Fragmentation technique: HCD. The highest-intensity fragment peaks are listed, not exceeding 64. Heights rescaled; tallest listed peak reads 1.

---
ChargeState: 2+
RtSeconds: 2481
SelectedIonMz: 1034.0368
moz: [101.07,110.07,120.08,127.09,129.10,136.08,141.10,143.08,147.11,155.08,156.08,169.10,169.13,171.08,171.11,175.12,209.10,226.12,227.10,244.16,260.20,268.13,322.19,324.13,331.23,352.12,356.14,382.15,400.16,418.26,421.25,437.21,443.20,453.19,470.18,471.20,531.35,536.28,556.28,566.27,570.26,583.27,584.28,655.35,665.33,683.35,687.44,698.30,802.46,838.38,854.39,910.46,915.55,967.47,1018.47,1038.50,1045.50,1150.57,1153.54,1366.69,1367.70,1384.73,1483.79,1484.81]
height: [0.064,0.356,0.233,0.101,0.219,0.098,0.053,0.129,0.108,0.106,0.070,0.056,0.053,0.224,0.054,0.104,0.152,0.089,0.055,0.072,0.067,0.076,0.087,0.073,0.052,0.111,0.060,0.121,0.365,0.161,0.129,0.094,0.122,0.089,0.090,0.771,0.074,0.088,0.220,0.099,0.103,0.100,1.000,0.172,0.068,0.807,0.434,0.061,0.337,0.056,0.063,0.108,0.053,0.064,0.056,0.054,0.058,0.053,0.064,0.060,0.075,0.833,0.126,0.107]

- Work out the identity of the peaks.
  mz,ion
147.11,y1
260.20,y2
331.23,y3
418.26,y4
531.35,y5
687.44,y7
802.46,y8
915.55,y9
1384.73,y13
1483.79,y14
400.16,b3
471.20,b4
584.28,b5
683.35,b6
129.10,y1-H2O
1367.70,y13-NH3
382.15,b3-H2O
453.19,b4-H2O
566.27,b5-H2O
443.20,a4
556.28,a5
655.35,a6
209.10,HA internal
227.10,PE internal
322.19,HAL internal
324.13,DHA internal
356.14,PEE internal
421.25,HALV internal
437.21,DHAL internal
470.18,PEEN internal
583.27,PEENI internal
698.30,PEENIN(deam) internal
110.07,immonium H
120.08,immonium F

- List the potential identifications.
  #1 FDHALVPEENIN(deam)GVISALK - confident